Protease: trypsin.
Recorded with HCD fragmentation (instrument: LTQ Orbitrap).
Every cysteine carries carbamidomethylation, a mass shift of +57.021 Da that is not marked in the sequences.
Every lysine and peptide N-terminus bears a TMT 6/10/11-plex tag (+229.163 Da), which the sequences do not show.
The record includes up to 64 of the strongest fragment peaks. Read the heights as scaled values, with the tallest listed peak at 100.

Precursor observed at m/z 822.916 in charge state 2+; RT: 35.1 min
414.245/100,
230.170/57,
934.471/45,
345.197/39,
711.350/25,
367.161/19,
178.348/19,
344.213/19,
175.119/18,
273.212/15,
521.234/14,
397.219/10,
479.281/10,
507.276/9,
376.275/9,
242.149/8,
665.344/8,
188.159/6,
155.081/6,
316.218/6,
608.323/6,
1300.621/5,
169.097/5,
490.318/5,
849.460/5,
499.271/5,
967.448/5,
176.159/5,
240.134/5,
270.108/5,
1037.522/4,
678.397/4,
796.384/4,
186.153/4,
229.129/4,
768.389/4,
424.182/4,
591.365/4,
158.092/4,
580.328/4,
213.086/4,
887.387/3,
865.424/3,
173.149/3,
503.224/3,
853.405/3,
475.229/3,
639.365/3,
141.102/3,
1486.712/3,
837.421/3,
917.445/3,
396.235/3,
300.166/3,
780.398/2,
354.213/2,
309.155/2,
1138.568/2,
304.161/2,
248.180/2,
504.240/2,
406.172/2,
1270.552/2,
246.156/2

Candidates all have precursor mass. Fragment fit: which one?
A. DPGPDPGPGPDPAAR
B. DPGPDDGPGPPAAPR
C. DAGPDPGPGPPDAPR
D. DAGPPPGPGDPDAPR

A, peptide DPGPDPGPGPDPAAR.

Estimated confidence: fairly confident, 90%
Peaks accounted for: 141.102 int PA-CO | 155.081 int PG | 158.092 y1-NH3+ | 169.097 int PA | 175.119 y1+ | 213.086 int PD | 229.129 y2-NH3+ | 230.170 whole tag | 240.134 int PAA | 246.156 y2+ | 270.108 int GPD | 300.166 y3-NH3+ | 309.155 int PGPG | 345.197 b1+ | 367.161 int PGPD | 396.235 y4-H2O+ | 397.219 y4-NH3+ | 414.245 y4+ | 499.271 b3+ | 521.234 int PGPDPG | 711.350 b5+ | 780.398 y8+ | 837.421 y9+ | 865.424 b7+ | 917.445 y10-NH3+ | 934.471 y10+ | 1300.621 y14+